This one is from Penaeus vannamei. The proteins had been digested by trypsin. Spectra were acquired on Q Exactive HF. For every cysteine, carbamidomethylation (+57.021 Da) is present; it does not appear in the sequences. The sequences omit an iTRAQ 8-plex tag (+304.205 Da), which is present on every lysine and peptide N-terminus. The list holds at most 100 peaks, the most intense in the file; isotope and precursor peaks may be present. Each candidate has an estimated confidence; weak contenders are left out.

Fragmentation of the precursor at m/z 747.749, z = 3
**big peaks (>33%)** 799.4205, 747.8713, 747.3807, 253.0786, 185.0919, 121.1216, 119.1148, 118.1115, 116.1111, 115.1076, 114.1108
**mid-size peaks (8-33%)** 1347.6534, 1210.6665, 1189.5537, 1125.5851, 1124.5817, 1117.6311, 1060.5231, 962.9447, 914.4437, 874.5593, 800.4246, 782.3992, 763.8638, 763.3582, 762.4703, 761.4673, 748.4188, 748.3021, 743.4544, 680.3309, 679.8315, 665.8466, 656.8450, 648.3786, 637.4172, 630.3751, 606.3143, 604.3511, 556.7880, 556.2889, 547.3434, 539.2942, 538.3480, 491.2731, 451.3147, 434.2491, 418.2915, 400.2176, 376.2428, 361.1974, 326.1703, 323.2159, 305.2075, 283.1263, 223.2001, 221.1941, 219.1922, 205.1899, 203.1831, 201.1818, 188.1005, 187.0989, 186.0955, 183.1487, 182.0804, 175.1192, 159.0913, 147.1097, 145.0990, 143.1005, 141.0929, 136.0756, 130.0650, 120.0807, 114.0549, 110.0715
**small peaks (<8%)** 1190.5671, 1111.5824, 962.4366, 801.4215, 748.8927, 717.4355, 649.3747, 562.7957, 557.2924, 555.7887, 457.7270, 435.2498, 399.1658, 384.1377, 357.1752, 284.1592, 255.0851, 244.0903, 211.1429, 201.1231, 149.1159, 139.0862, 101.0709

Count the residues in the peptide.
It has 16 residues.

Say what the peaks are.
  101.0709 Q immonium
  110.0715 H immonium
  114.1108 tag reporter
  115.1076 tag reporter
  116.1111 tag reporter
  118.1115 tag reporter
  119.1148 tag reporter
  121.1216 tag reporter
  136.0756 Y immonium
  175.1192 y1
  326.1703 DPL internal
  357.1752 IQD internal
  400.2176 y6²⁺
  434.2491 b1
  435.2498 b1+i
  457.7270 y7²⁺
  539.2942 y4
  547.3434 b2
  562.7957 y9²⁺
  630.3751 b3-H2O
  648.3786 b3
  743.4544 b4-H2O
  761.4673 b4
  762.4703 b4+i
  782.3992 y6-NH3
  799.4205 y6
  800.4246 y6+i
  801.4215 y6+2i
  874.5593 b5
  914.4437 y7
  1117.6311 b7
  1124.5817 y9
  1125.5851 y9+i

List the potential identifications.
ELTIIQDPLDPYHNIR
Estimated confidence: high
Close rivals: none

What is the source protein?
Oplophorus-luciferin 2-monooxygenase non-catalytic subunit (C7M84_006288, A0A3R7P4H1), residues 92 to 107.

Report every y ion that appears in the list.
y1, y4, y6, y7 and y9.